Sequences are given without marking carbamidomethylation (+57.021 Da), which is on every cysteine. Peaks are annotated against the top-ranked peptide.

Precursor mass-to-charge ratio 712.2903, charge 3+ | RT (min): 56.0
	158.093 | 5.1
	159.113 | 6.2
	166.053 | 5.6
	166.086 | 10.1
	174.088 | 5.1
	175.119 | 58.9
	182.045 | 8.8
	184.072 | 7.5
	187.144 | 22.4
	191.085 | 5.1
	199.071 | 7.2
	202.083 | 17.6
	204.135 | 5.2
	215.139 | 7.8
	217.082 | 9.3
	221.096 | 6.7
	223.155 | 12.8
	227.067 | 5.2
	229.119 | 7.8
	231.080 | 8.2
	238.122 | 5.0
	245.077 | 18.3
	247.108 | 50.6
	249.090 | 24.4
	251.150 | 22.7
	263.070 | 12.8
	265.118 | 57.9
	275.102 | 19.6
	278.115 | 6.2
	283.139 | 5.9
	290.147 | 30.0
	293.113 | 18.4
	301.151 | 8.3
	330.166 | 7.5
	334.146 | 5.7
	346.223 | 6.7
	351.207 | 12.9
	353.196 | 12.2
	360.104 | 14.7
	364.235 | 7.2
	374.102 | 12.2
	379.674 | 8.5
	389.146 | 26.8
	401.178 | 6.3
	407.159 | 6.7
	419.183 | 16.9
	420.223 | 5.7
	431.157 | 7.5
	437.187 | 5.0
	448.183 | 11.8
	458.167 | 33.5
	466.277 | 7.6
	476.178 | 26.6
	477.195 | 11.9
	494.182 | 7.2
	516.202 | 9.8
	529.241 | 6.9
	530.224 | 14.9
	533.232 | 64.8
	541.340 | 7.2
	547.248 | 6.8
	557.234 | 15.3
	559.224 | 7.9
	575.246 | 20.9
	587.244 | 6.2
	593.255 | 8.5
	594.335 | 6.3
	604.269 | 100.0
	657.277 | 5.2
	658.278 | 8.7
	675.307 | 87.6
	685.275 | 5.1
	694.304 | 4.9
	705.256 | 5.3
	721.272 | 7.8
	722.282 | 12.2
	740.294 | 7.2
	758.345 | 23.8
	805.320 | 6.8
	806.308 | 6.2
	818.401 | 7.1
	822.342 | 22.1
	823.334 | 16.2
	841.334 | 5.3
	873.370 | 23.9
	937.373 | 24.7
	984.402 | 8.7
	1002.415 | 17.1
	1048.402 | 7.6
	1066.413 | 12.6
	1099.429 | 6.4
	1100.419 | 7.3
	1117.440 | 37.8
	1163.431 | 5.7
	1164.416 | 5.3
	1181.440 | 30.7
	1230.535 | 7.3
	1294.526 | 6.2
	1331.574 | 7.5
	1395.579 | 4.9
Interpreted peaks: y1-NH3 at 158.093 | int NS-CO at 174.088 | y1 at 175.119 | int NS-H2O at 184.072 | int TL-CO at 187.144 | int NS at 202.083 | int TL at 215.139 | int DE-CO at 217.082 | int M[+15.9949]T-CO at 221.096 | int DE-H2O at 227.067 | int LD at 229.119 | int M[+15.9949]T-H2O at 231.080 | int DE at 245.077 | int M[+15.9949]T at 249.090 | int DM[+15.9949] at 263.070 | a2 at 265.118 | b2-H2O at 275.102 | int YN at 278.115 | int NSV-H2O at 283.139 | y2 at 290.147 | b2 at 293.113 | int NSV at 301.151 | int TLD at 330.166 | int SVM[+15.9949] at 334.146 | int DED at 360.104 | b3-H2O at 389.146 | y3-H2O at 401.178 | b3 at 407.159 | b4-H2O at 476.178 | y4-NH3 at 516.202 | y4 at 533.232 | b5-H2O at 575.246 | y5-NH3 at 587.244 | b5 at 593.255 | y5 at 604.269 | y6-NH3 at 658.278 | y6 at 675.307 | b6-H2O at 722.282 | b6 at 740.294 | y7-CH4SO at 758.345 | y7-NH3 at 805.320 | y7 at 822.342 | b7-H2O at 823.334 | b7 at 841.334 | y8-CH4SO at 873.370 | y8 at 937.373 | y9-CH4SO at 1002.415 | y9-H2O at 1048.402 | y9 at 1066.413 | y10-CH4SO at 1117.440 | y10-H2O at 1163.431 | y10-NH3 at 1164.416 | y10 at 1181.440 | y11 at 1294.526 | y12-CH4SO at 1331.574 | y12 at 1395.579
Sequences that fit:
* EYNSVM[+15.9949]TLDEDM[+15.9949]AANEDR (confidence 0.99)
Mods: oxidation on M6 and oxidation on M12
Chemical formula: C84H131N23O38S2
Calculated mass: 2133.8467 Da
Backbone bonds with an ion: 14 of 17
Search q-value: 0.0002
Measured neutral mass: 2133.849 Da
Order not shown by the fragments: E1-Y2, S4-V5, N15-E16

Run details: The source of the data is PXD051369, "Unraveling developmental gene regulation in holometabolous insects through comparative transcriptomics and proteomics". Taxonomy: Bombyx mori. Sample details: material: whole animal; time: egg, freshly laid (white); stage: egg. The proteins were cleaved with trypsin. Setup: Orbitrap Exploris 480, HCD.